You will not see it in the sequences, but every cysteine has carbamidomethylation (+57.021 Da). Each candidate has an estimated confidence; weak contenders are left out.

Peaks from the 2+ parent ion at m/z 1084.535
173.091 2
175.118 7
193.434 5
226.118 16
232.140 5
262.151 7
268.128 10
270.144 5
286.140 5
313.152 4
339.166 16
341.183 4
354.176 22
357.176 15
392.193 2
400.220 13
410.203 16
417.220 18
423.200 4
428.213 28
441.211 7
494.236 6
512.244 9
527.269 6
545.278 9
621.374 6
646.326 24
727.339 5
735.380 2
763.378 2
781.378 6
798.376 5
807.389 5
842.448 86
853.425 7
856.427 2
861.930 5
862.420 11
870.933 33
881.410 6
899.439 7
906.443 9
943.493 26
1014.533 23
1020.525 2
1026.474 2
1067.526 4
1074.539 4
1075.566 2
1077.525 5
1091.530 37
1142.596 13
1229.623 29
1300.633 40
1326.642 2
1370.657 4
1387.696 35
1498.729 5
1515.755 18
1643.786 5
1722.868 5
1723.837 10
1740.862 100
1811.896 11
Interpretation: SPTAAPQQSASQATPVTQGQGR
Confidence: very strong, 99%
PTMs: none
Molecular formula: C88H146N30O34
Theoretical neutral mass: 2167.0618 Da
Explained intensity: 78%
Precursor neutral mass: 2167.055 Da
Specificity: one end was not made by the enzyme
Order not shown by the fragments: S1-T3, P6-Q7, S9-A10, P15-V16, G19-Q20
Peaks accounted for: [(173.091, "internal-TA"), (175.118, "y1"), (226.118, "internal-PQ"), (232.140, "y2"), (268.128, "b3-H2O"), (270.144, "internal-PTA"), (286.140, "b3"), (339.166, "b4-H2O"), (341.183, "internal-PTAA"), (354.176, "internal-PQQ"), (357.176, "b4"), (400.220, "a5"), (410.203, "b5-H2O"), (417.220, "y4"), (428.213, "b5"), (441.211, "internal-PQQS"), (512.244, "internal-PQQSA"), (545.278, "y5"), (646.326, "y6"), (763.378, "b8-H2O"), (781.378, "b8"), (842.448, "y8"), (861.930, "y17-H2O++"), (862.420, "y17-NH3++"), (870.933, "y17++"), (906.443, "y18++"), (943.493, "y9"), (1014.533, "y10"), (1026.474, "b11"), (1142.596, "y11"), (1229.623, "y12"), (1370.657, "y14-NH3"), (1387.696, "y14"), (1498.729, "y15-NH3"), (1515.755, "y15"), (1723.837, "y17-NH3"), (1740.862, "y17"), (1811.896, "y18")]

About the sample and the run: Sample organism: Mus musculus. Sample details: genotype: wild type. Peptides were generated by digestion with trypsin. Spectra were acquired by HCD fragmentation; the instrument was Q Exactive Plus.